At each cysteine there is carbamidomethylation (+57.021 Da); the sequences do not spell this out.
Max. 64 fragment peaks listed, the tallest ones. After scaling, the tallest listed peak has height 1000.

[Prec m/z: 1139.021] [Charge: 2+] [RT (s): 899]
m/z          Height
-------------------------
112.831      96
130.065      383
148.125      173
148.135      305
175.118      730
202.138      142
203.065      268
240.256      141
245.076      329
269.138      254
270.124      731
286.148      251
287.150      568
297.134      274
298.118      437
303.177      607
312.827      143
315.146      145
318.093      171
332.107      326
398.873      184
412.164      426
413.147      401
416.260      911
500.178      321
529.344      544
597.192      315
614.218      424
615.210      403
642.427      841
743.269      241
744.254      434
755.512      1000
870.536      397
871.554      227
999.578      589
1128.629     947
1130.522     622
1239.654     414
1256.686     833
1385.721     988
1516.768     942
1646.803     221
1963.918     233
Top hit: QWDSDEMEQEEDILLLQR, 0.99
Calculated monoisotopic mass: 2276.0267 Da
Share of listed intensity explained: 78%
Order not fixed by the main ion series: Q1-W2, D3-E6
Annotated peaks:
175.12,y1
203.07,internal-DS
245.08,internal-DE
286.15,y2-17
287.15,a2
297.13,b2-18
298.12,b2-17
303.18,y2
315.15,b2
318.09,internal-DSD
332.11,internal-SDE
412.16,b3-18
413.15,b3-17
416.26,y3
500.18,b4-17
529.34,y4
614.22,b5-18
615.21,b5-17
642.43,y5
743.27,b6-18
744.25,b6-17
755.51,y6
870.54,y7
999.58,y8
1128.63,y9
1239.65,y10-17
1256.69,y10
1385.72,y11
1516.77,y12

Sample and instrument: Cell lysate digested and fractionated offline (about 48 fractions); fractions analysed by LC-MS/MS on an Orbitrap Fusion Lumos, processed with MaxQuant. Proteins were digested with trypsin. Mass spectrometer used: Orbitrap Fusion Lumos.